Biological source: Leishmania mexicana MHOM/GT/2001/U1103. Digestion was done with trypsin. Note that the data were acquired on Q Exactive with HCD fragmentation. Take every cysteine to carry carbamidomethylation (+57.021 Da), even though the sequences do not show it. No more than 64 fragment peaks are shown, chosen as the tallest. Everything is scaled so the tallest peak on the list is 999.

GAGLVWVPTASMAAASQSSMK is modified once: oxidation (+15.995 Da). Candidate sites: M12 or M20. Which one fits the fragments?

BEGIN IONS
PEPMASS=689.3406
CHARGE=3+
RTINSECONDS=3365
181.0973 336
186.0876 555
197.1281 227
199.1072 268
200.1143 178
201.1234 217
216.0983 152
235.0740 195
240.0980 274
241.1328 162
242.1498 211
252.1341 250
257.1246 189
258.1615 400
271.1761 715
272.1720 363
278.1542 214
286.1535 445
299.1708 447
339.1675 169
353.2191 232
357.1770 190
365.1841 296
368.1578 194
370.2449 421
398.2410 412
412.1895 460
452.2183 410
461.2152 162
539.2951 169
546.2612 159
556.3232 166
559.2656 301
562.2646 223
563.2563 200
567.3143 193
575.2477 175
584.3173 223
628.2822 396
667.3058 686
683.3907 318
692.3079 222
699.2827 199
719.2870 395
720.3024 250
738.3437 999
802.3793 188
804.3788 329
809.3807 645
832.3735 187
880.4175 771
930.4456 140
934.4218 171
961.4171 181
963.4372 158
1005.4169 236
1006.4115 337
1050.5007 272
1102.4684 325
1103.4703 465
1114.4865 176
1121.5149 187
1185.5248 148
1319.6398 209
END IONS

On the basis of y6 at 667.3058, y7 at 738.3437 and y9 at 880.4175, the site that fits is M12, not M20. The modification resides on M12; written in full, GAGLVWVPTASM(+15.99)AAASQSSMK.

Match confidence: 99%
Fragment ions: 186.0876 [b3], 242.1498 [AGL internal], 271.1761 [a4], 278.1542 [y2], 299.1708 [b4], 357.1770 [PTAS internal], 365.1841 [y3], 370.2449 [a5], 398.2410 [b5], 452.2183 [y4], 556.3232 [a6], 562.2646 [y5-H2O], 575.2477 [PTASM(+15.99)A internal], 584.3173 [b6], 667.3058 [y6], 683.3907 [b7], 692.3079 [y14²⁺], 738.3437 [y7], 809.3807 [y8], 880.4175 [y9], 1114.4865 [y11], 1185.5248 [y12]